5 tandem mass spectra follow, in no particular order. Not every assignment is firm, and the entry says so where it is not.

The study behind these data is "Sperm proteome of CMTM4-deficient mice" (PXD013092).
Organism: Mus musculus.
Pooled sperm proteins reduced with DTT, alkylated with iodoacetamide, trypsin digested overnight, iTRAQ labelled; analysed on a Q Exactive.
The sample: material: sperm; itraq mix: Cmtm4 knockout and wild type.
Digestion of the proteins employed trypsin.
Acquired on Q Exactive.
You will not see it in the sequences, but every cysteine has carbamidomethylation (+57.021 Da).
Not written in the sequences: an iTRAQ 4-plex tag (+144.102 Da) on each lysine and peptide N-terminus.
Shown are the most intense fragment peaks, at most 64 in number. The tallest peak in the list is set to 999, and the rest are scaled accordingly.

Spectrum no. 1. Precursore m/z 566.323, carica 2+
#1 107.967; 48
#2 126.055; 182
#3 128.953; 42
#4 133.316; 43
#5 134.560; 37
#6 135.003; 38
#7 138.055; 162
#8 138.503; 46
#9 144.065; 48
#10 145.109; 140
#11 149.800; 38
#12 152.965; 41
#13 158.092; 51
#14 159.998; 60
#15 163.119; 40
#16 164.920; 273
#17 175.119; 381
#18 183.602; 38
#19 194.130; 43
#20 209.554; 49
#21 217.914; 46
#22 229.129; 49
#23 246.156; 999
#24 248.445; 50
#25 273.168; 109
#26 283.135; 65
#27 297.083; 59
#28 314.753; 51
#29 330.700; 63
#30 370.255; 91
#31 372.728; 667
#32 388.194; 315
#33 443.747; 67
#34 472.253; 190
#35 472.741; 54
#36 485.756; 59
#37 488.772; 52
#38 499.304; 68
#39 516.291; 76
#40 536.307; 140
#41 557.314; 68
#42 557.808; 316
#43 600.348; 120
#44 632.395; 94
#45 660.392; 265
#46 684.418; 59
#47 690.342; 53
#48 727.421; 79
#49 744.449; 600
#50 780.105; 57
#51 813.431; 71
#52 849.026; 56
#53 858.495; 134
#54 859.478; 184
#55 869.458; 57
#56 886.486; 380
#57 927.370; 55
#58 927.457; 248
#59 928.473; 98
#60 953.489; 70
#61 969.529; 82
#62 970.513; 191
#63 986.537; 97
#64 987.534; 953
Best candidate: QDKPEAR
Posterior probability: 0.65
Annotated peaks:
#1 107.967; 48 (unknown)
#2 126.055; 182 (unknown)
#3 128.953; 42 (unknown)
#4 133.316; 43 (unknown)
#5 134.560; 37 (unknown)
#6 135.003; 38 (unknown)
#7 138.055; 162 (unknown)
#8 138.503; 46 (unknown)
#9 144.065; 48 (unknown)
#10 145.109; 140 (whole tag)
#11 149.800; 38 (unknown)
#12 152.965; 41 (unknown)
#13 158.092; 51 (y1-NH3+)
#14 159.998; 60 (unknown)
#15 163.119; 40 (unknown)
#16 164.920; 273 (unknown)
#17 175.119; 381 (y1+)
#18 183.602; 38 (unknown)
#19 194.130; 43 (unknown)
#20 209.554; 49 (unknown)
#21 217.914; 46 (unknown)
#22 229.129; 49 (y2-NH3+)
#23 246.156; 999 (y2+)
#24 248.445; 50 (unknown)
#25 273.168; 109 (b1+)
#26 283.135; 65 (unknown)
#27 297.083; 59 (unknown)
#28 314.753; 51 (unknown)
#29 330.700; 63 (unknown)
#30 370.255; 91 (int. KP)
#31 372.728; 667 (y5++)
#32 388.194; 315 (b2+)
#33 443.747; 67 (b5++)
#34 472.253; 190 (y4+)
#35 472.741; 54 (unknown)
#36 485.756; 59 (unknown)
#37 488.772; 52 (unknown)
#38 499.304; 68 (unknown)
#39 516.291; 76 (unknown)
#40 536.307; 140 (unknown)
#41 557.314; 68 (precursor-H2O++)
#42 557.808; 316 (precursor-NH3++)
#43 600.348; 120 (unknown)
#44 632.395; 94 (a3+)
#45 660.392; 265 (b3+)
#46 684.418; 59 (unknown)
#47 690.342; 53 (unknown)
#48 727.421; 79 (y5-NH3+)
#49 744.449; 600 (y5+)
#50 780.105; 57 (unknown)
#51 813.431; 71 (unknown)
#52 849.026; 56 (unknown)
#53 858.495; 134 (a5+)
#54 859.478; 184 (y6+)
#55 869.458; 57 (b5-NH3+)
#56 886.486; 380 (b5+)
#57 927.370; 55 (unknown)
#58 927.457; 248 (unknown)
#59 928.473; 98 (unknown)
#60 953.489; 70 (unknown)
#61 969.529; 82 (unknown)
#62 970.513; 191 (unknown)
#63 986.537; 97 (unknown)
#64 987.534; 953 (unknown)

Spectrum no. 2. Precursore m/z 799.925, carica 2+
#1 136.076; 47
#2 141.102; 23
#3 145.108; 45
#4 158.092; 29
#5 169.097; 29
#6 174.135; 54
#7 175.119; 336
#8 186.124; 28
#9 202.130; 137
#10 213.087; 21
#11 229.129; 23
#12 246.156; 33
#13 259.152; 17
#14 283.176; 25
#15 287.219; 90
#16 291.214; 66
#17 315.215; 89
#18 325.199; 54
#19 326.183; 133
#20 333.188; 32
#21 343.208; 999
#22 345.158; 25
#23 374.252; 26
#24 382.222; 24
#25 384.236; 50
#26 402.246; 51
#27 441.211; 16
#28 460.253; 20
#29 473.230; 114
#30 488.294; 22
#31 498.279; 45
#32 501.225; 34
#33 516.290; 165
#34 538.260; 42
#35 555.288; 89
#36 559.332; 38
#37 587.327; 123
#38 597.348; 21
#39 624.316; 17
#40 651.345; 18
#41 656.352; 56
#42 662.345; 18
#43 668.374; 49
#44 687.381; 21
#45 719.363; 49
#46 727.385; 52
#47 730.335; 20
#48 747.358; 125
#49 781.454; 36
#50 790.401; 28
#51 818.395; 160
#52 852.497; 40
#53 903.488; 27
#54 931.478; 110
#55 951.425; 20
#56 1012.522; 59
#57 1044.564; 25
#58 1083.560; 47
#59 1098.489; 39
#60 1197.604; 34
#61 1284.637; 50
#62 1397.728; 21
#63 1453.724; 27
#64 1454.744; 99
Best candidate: GLSNACALLPDPAR
Posterior probability: 0.99
Annotated peaks:
#1 136.076; 47 (unknown)
#2 141.102; 23 (int. PA-CO)
#3 145.108; 45 (whole tag)
#4 158.092; 29 (y1-NH3+)
#5 169.097; 29 (int. PA)
#6 174.135; 54 (a1+)
#7 175.119; 336 (y1+)
#8 186.124; 28 (unknown)
#9 202.130; 137 (b1+)
#10 213.087; 21 (int. PD)
#11 229.129; 23 (y2-NH3+)
#12 246.156; 33 (y2+)
#13 259.152; 17 (unknown)
#14 283.176; 25 (unknown)
#15 287.219; 90 (a2+)
#16 291.214; 66 (unknown)
#17 315.215; 89 (b2+)
#18 325.199; 54 (y3-H2O+)
#19 326.183; 133 (y3-NH3+)
#20 333.188; 32 (unknown)
#21 343.208; 999 (y3+)
#22 345.158; 25 (int. CAL)
#23 374.252; 26 (a3+)
#24 382.222; 24 (unknown)
#25 384.236; 50 (b3-H2O+)
#26 402.246; 51 (b3+)
#27 441.211; 16 (y4-NH3+)
#28 460.253; 20 (unknown)
#29 473.230; 114 (unknown)
#30 488.294; 22 (a4+)
#31 498.279; 45 (b4-H2O+)
#32 501.225; 34 (unknown)
#33 516.290; 165 (b4+)
#34 538.260; 42 (y5-NH3+)
#35 555.288; 89 (y5+)
#36 559.332; 38 (a5+)
#37 587.327; 123 (b5+)
#38 597.348; 21 (unknown)
#39 624.316; 17 (unknown)
#40 651.345; 18 (y6-NH3+)
#41 656.352; 56 (unknown)
#42 662.345; 18 (unknown)
#43 668.374; 49 (y6+)
#44 687.381; 21 (unknown)
#45 719.363; 49 (a6+)
#46 727.385; 52 (unknown)
#47 730.335; 20 (b6-NH3+)
#48 747.358; 125 (b6+)
#49 781.454; 36 (y7+)
#50 790.401; 28 (a7+)
#51 818.395; 160 (b7+)
#52 852.497; 40 (y8+)
#53 903.488; 27 (a8+)
#54 931.478; 110 (b8+)
#55 951.425; 20 (unknown)
#56 1012.522; 59 (y9+)
#57 1044.564; 25 (b9+)
#58 1083.560; 47 (y10+)
#59 1098.489; 39 (unknown)
#60 1197.604; 34 (y11+)
#61 1284.637; 50 (y12+)
#62 1397.728; 21 (y13+)
#63 1453.724; 27 (unknown)
#64 1454.744; 99 (unknown)

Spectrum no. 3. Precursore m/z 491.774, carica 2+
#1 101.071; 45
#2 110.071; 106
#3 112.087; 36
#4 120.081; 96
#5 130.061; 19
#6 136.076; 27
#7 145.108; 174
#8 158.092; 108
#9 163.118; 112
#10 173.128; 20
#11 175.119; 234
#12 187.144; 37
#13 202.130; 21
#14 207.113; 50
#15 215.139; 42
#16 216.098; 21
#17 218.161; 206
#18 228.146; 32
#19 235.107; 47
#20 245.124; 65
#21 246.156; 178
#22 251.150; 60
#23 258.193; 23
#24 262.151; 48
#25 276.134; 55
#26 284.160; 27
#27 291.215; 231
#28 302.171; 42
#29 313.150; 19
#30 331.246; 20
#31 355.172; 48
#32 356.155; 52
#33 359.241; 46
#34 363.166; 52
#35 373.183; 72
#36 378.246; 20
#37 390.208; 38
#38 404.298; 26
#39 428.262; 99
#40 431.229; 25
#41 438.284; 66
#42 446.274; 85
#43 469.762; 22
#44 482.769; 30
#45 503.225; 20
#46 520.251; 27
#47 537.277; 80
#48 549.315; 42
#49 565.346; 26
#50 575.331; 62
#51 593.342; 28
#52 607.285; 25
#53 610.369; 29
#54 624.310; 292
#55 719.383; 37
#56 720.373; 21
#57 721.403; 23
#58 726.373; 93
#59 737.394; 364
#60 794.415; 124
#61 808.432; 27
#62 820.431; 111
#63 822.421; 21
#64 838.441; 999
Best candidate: TISFQSR
Posterior probability: 0.99
Annotated peaks:
#1 101.071; 45 (imm. Q)
#2 110.071; 106 (unknown)
#3 112.087; 36 (imm. R-NH3)
#4 120.081; 96 (imm. F)
#5 130.061; 19 (unknown)
#6 136.076; 27 (unknown)
#7 145.108; 174 (whole tag)
#8 158.092; 108 (y1-NH3+)
#9 163.118; 112 (unknown)
#10 173.128; 20 (unknown)
#11 175.119; 234 (y1+)
#12 187.144; 37 (unknown)
#13 202.130; 21 (unknown)
#14 207.113; 50 (int. SF-CO)
#15 215.139; 42 (unknown)
#16 216.098; 21 (int. QS)
#17 218.161; 206 (a1+)
#18 228.146; 32 (unknown)
#19 235.107; 47 (int. SF)
#20 245.124; 65 (y2-NH3+)
#21 246.156; 178 (b1+)
#22 251.150; 60 (unknown)
#23 258.193; 23 (unknown)
#24 262.151; 48 (y2+)
#25 276.134; 55 (int. FQ)
#26 284.160; 27 (unknown)
#27 291.215; 231 (unknown)
#28 302.171; 42 (unknown)
#29 313.150; 19 (unknown)
#30 331.246; 20 (a2+)
#31 355.172; 48 (unknown)
#32 356.155; 52 (unknown)
#33 359.241; 46 (b2+)
#34 363.166; 52 (int. SFQ)
#35 373.183; 72 (y3-NH3+)
#36 378.246; 20 (unknown)
#37 390.208; 38 (y3+)
#38 404.298; 26 (unknown)
#39 428.262; 99 (b3-H2O+)
#40 431.229; 25 (unknown)
#41 438.284; 66 (unknown)
#42 446.274; 85 (b3+)
#43 469.762; 22 (unknown)
#44 482.769; 30 (precursor-H2O++)
#45 503.225; 20 (unknown)
#46 520.251; 27 (y4-NH3+)
#47 537.277; 80 (y4+)
#48 549.315; 42 (unknown)
#49 565.346; 26 (a4+)
#50 575.331; 62 (b4-H2O+)
#51 593.342; 28 (b4+)
#52 607.285; 25 (y5-NH3+)
#53 610.369; 29 (unknown)
#54 624.310; 292 (y5+)
#55 719.383; 37 (y6-H2O+)
#56 720.373; 21 (y6-NH3+)
#57 721.403; 23 (b5+)
#58 726.373; 93 (unknown)
#59 737.394; 364 (y6+)
#60 794.415; 124 (unknown)
#61 808.432; 27 (b6+)
#62 820.431; 111 (unknown)
#63 822.421; 21 (unknown)
#64 838.441; 999 (unknown)

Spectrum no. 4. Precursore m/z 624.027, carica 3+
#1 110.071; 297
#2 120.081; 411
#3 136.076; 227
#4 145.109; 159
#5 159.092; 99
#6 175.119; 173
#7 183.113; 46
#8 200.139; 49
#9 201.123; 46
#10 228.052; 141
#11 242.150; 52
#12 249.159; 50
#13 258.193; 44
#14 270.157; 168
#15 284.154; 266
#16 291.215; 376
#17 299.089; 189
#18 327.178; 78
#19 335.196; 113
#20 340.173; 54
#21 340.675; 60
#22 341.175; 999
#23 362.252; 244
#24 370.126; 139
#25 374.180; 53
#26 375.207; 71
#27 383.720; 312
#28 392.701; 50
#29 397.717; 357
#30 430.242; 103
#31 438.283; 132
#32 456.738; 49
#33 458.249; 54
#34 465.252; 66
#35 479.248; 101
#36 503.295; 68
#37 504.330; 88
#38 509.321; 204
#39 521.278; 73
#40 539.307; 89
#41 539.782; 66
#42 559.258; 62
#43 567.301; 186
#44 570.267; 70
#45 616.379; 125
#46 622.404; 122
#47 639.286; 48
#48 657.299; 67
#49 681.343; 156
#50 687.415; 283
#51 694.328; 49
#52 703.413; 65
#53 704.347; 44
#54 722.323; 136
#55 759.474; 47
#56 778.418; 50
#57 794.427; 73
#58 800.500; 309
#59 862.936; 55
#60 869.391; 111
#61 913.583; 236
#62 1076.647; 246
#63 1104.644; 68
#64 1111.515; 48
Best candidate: EVGHNIYILALQLSR
Posterior probability: 0.99
Annotated peaks:
#1 110.071; 297 (imm. H)
#2 120.081; 411 (unknown)
#3 136.076; 227 (imm. Y)
#4 145.109; 159 (whole tag)
#5 159.092; 99 (unknown)
#6 175.119; 173 (y1+)
#7 183.113; 46 (int. LS-H2O)
#8 200.139; 49 (unknown)
#9 201.123; 46 (int. LS)
#10 228.052; 141 (unknown)
#11 242.150; 52 (int. LQ)
#12 249.159; 50 (unknown)
#13 258.193; 44 (unknown)
#14 270.157; 168 (unknown)
#15 284.154; 266 (b4++)
#16 291.215; 376 (unknown)
#17 299.089; 189 (unknown)
#18 327.178; 78 (unknown)
#19 335.196; 113 (unknown)
#20 340.173; 54 (unknown)
#21 340.675; 60 (unknown)
#22 341.175; 999 (b5++)
#23 362.252; 244 (unknown)
#24 370.126; 139 (unknown)
#25 374.180; 53 (unknown)
#26 375.207; 71 (unknown)
#27 383.720; 312 (unknown)
#28 392.701; 50 (unknown)
#29 397.717; 357 (b6++)
#30 430.242; 103 (b3+)
#31 438.283; 132 (unknown)
#32 456.738; 49 (unknown)
#33 458.249; 54 (unknown)
#34 465.252; 66 (unknown)
#35 479.248; 101 (b7++)
#36 503.295; 68 (y4+)
#37 504.330; 88 (unknown)
#38 509.321; 204 (unknown)
#39 521.278; 73 (unknown)
#40 539.307; 89 (a4+)
#41 539.782; 66 (unknown)
#42 559.258; 62 (unknown)
#43 567.301; 186 (b4+)
#44 570.267; 70 (unknown)
#45 616.379; 125 (y5+)
#46 622.404; 122 (unknown)
#47 639.286; 48 (unknown)
#48 657.299; 67 (unknown)
#49 681.343; 156 (b5+)
#50 687.415; 283 (y6+)
#51 694.328; 49 (unknown)
#52 703.413; 65 (unknown)
#53 704.347; 44 (unknown)
#54 722.323; 136 (unknown)
#55 759.474; 47 (unknown)
#56 778.418; 50 (unknown)
#57 794.427; 73 (b6+)
#58 800.500; 309 (y7+)
#59 862.936; 55 (unknown)
#60 869.391; 111 (unknown)
#61 913.583; 236 (y8+)
#62 1076.647; 246 (y9+)
#63 1104.644; 68 (unknown)
#64 1111.515; 48 (unknown)

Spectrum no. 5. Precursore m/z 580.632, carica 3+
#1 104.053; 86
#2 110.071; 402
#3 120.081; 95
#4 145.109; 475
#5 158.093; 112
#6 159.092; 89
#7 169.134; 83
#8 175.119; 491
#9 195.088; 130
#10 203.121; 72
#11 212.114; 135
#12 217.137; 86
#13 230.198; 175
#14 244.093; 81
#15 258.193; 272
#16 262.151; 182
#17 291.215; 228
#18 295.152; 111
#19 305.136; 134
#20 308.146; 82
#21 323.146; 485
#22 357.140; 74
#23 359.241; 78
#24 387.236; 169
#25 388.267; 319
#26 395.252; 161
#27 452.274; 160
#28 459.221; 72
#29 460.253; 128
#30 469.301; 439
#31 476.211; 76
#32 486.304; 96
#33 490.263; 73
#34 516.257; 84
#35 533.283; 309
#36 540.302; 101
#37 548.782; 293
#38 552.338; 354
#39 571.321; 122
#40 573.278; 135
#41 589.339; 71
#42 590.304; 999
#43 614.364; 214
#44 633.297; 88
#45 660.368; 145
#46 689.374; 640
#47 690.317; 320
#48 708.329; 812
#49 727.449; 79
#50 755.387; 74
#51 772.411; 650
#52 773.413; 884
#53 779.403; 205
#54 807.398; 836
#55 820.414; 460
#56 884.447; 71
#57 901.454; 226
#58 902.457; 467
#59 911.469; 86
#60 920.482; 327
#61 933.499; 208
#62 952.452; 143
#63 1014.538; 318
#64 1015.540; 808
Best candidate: SSGTSSGVLMVGPNFR
Posterior probability: 0.90
Annotated peaks:
#1 104.053; 86 (imm. M)
#2 110.071; 402 (unknown)
#3 120.081; 95 (imm. F)
#4 145.109; 475 (whole tag)
#5 158.093; 112 (y1-NH3+)
#6 159.092; 89 (unknown)
#7 169.134; 83 (unknown)
#8 175.119; 491 (y1+)
#9 195.088; 130 (unknown)
#10 203.121; 72 (unknown)
#11 212.114; 135 (unknown)
#12 217.137; 86 (unknown)
#13 230.198; 175 (unknown)
#14 244.093; 81 (unknown)
#15 258.193; 272 (unknown)
#16 262.151; 182 (unknown)
#17 291.215; 228 (unknown)
#18 295.152; 111 (unknown)
#19 305.136; 134 (unknown)
#20 308.146; 82 (unknown)
#21 323.146; 485 (unknown)
#22 357.140; 74 (unknown)
#23 359.241; 78 (unknown)
#24 387.236; 169 (unknown)
#25 388.267; 319 (unknown)
#26 395.252; 161 (unknown)
#27 452.274; 160 (unknown)
#28 459.221; 72 (unknown)
#29 460.253; 128 (unknown)
#30 469.301; 439 (unknown)
#31 476.211; 76 (unknown)
#32 486.304; 96 (unknown)
#33 490.263; 73 (unknown)
#34 516.257; 84 (y4-NH3+)
#35 533.283; 309 (y4+)
#36 540.302; 101 (unknown)
#37 548.782; 293 (unknown)
#38 552.338; 354 (unknown)
#39 571.321; 122 (unknown)
#40 573.278; 135 (y5-NH3+)
#41 589.339; 71 (unknown)
#42 590.304; 999 (y5+)
#43 614.364; 214 (unknown)
#44 633.297; 88 (b6-H2O+)
#45 660.368; 145 (unknown)
#46 689.374; 640 (y6+)
#47 690.317; 320 (b7-H2O+)
#48 708.329; 812 (b7+)
#49 727.449; 79 (unknown)
#50 755.387; 74 (unknown)
#51 772.411; 650 (unknown)
#52 773.413; 884 (unknown)
#53 779.403; 205 (a8+)
#54 807.398; 836 (b8+)
#55 820.414; 460 (y7+)
#56 884.447; 71 (unknown)
#57 901.454; 226 (unknown)
#58 902.457; 467 (unknown)
#59 911.469; 86 (unknown)
#60 920.482; 327 (b9+)
#61 933.499; 208 (y8+)
#62 952.452; 143 (unknown)
#63 1014.538; 318 (unknown)
#64 1015.540; 808 (y9-NH3+)